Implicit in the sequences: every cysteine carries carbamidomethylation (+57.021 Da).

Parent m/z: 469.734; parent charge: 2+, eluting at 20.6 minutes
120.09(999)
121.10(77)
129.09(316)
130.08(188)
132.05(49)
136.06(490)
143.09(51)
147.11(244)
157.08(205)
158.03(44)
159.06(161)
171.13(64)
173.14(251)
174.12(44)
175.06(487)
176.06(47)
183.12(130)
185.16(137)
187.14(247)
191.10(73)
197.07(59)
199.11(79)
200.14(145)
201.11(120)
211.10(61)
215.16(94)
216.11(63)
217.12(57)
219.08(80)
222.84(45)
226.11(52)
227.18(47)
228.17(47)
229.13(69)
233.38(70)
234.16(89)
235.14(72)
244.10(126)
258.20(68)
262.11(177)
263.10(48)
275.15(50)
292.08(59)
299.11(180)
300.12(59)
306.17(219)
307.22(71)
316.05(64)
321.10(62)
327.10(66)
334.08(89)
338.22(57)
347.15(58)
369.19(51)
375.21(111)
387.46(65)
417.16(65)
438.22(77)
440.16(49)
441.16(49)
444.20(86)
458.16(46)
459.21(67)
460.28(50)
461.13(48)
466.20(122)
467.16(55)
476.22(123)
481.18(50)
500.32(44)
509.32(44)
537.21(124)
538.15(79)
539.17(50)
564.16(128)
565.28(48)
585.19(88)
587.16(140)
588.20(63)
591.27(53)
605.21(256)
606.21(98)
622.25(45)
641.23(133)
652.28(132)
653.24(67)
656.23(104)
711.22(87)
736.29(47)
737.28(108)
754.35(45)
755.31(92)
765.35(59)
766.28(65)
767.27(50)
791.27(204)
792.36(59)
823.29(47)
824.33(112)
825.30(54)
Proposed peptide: FWETLDK
ID confidence: 0.99
Modifications: none | Molecular formula: C45H63N9O13 | Calculated mass: 937.4545 Da | Share of listed intensity explained: 23% | Cleavages seen: 6 of 6 | Species: Drosophila melanogaster | Precursor neutral mass: 937.453 Da
Assignments: 129.09 = y1-H2O+ | 605.21 = y5+ | 147.11 = y1+ | 306.17 = a2+ | 791.27 = y6+ | 262.11 = y2+ | 159.06 = W immonium | 564.16 = b4+ | 244.10 = y2-H2O+ | 476.22 = y4+ | 375.21 = y3+ | 606.21 = y5+ iso1 | 334.08 = b2+ | 459.21 = y4-NH3+ | 316.05 = b2-H2O+ | 565.28 = b4+ iso1 | 458.16 = y4-H2O+

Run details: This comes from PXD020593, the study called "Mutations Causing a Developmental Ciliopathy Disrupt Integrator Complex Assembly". Species in the dataset: Drosophila melanogaster and Homo sapiens. Recorded for this sample: strain: S2. Digestion enzyme: trypsin. The instrument used was Orbitrap Fusion. Fragment tolerance: 0.5 m/z.